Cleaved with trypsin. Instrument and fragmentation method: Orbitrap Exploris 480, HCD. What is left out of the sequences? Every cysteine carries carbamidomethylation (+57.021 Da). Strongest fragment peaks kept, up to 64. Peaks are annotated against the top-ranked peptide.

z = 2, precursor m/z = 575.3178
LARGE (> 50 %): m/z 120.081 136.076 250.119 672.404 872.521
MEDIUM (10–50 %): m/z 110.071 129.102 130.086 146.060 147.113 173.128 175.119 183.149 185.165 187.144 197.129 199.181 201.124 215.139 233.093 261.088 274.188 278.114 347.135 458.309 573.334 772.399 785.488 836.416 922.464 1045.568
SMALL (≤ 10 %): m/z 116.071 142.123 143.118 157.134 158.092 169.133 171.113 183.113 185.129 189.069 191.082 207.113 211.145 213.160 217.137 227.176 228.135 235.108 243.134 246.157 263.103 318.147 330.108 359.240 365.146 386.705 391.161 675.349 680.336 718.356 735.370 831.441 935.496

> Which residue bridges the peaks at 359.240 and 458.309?
The interval measures 99.069 and matches valine (V), residue mass 99.068.

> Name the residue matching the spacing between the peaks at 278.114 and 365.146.
The peaks are 87.032 apart, matching serine (S) with residue mass 87.032.

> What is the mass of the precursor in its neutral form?
The expression (m/z − 1.00728) × 2 evaluates to 1148.621 Da.

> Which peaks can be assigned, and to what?
y1 175.119; y2 246.157; y3 359.240; y4 458.309; y5 573.334; y6 672.404; y7 785.488; y8 872.521; b2 278.114; b3 365.146; y1-NH3 158.092; b2-NH3 261.088; b3-H2O 347.135; a2 250.119; int. IA-CO 157.134; int. SI-CO 173.128; int. SI-H2O 183.113; int. IA 185.129; int. IV-CO 185.165; int. SI 201.124; int. IV 213.160; Y immonium 136.076

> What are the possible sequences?
NYSIVDVIAR
ID confidence: 0.99

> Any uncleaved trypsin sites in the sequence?
Missed cleavages: none.

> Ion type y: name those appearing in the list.
y1, y2, y3, y4, y5, y6, y7 and y8.

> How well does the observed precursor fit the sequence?
The deviation from the calculated m/z of 575.3168 is +1.8 ppm.

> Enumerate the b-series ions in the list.
b2 and b3.